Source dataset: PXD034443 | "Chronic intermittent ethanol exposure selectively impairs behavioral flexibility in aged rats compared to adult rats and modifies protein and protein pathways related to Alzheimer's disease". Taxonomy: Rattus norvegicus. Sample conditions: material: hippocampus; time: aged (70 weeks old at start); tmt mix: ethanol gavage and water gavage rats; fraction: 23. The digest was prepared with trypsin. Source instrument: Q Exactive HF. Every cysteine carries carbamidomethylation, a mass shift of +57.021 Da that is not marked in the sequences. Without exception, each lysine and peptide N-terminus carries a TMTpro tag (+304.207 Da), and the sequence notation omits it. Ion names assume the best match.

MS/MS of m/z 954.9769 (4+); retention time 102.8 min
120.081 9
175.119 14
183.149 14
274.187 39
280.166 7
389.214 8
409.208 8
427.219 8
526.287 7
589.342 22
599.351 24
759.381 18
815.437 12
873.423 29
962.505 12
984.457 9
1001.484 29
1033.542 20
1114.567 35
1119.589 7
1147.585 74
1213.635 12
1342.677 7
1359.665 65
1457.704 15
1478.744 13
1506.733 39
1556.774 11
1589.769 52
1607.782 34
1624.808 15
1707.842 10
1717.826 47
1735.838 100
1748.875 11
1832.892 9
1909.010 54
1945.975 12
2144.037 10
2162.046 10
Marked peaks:
imm. F: 120.081
y1: 175.119
y2: 274.187
y3: 389.214
internal PISE: 427.219
internal PISEV: 526.287
b2: 589.342
y5: 599.351
y6: 759.381
b4: 815.437
y7: 873.423
b5: 962.505
y8-17: 984.457
y8: 1001.484
b6: 1033.542
y9: 1114.567
a7: 1119.589
b7: 1147.585
y10: 1213.635
y11: 1342.677
b9: 1359.665
y12: 1457.704
a10: 1478.744
b10: 1506.733
y13: 1556.774
b11-18: 1589.769
b11: 1607.782
a12: 1707.842
b12-18: 1717.826
b12: 1735.838
b13: 1832.892
b14: 1945.975
b16-18: 2144.037
b16: 2162.046
Candidate peptides:
1) FHPEFANPDFTQPISEVVDEVIQNCPIDVR (99%)
PTMs: only the fixed ones | Formula: C165[13C]7H259N41[15N]2O53S | Error: -0.1 ppm | Intensity explained: 88% | Bond coverage: 24 of 29 | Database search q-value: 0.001 | Protein: Actin-related protein 3 (Actr3, Q4V7C7) | Peptide ends: one end was not made by the enzyme | Residues the ladder does not order: F1-H2, P3-E4, P8-D9, S15-E16, P26-I27